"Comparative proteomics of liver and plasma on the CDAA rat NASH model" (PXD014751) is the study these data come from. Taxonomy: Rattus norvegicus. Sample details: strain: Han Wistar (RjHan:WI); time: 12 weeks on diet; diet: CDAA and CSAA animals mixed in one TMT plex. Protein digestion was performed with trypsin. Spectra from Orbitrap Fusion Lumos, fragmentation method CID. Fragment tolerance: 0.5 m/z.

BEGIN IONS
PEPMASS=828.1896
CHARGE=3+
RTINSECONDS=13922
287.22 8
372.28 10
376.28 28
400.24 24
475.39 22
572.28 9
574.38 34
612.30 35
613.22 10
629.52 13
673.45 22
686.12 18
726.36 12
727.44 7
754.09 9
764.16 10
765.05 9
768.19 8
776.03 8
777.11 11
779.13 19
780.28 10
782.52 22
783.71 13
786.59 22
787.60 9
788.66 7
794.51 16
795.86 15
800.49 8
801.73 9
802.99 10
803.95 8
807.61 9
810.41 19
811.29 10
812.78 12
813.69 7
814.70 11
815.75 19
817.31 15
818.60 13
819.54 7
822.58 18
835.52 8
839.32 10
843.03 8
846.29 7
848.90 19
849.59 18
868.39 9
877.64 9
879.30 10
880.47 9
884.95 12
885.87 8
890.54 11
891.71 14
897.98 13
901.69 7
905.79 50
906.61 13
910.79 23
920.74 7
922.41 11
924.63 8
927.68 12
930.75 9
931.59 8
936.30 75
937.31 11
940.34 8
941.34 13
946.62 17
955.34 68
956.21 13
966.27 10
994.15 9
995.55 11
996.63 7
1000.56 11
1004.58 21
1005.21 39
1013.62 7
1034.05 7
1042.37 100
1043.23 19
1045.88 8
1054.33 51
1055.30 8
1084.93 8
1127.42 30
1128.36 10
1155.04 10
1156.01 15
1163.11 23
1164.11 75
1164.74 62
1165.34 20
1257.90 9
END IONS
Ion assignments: b_1 = 287.22, a_2 = 372.28, y_1 = 376.28, b_2 = 400.24, y_2 = 475.39, y_3 = 574.38, b_4 = 612.30, b_4 13C = 613.22, y_7++ = 629.52, y_4 = 673.45, y_8++ = 686.12, b_5 = 726.36, y_10++ = 779.13, y_5 = 786.59, y_5 13C = 787.60, b_12++ = 848.90, y_12++ = 879.30, b_13++ = 905.79, y_13++ = 936.30, b_14++ = 955.34, b_8-H2O or b_15-H2O++ = 995.55, b_15++ = 1004.58, b_8 = 1013.62, y_15++ = 1042.37, b_16++ = 1054.33, y_7 = 1257.90
ID: (tmt)-GLPDNISSVLNK(tmt)LVVVK(tmt)
Certainty: 99%
Modified residues: a TMT 6/10/11-plex tag on the N-terminus, a TMT 6/10/11-plex tag on K12 and a TMT 6/10/11-plex tag on K17 | Calculated mass: 2481.5503 Da | Precursor mass error: -1.3 ppm | Bonds covered: 13 of 16 | Protein match: UTP--glucose-1-phosphate uridylyltransferase (Ugp2, A0A9K3Y8H8) | Protein's organism: Rattus norvegicus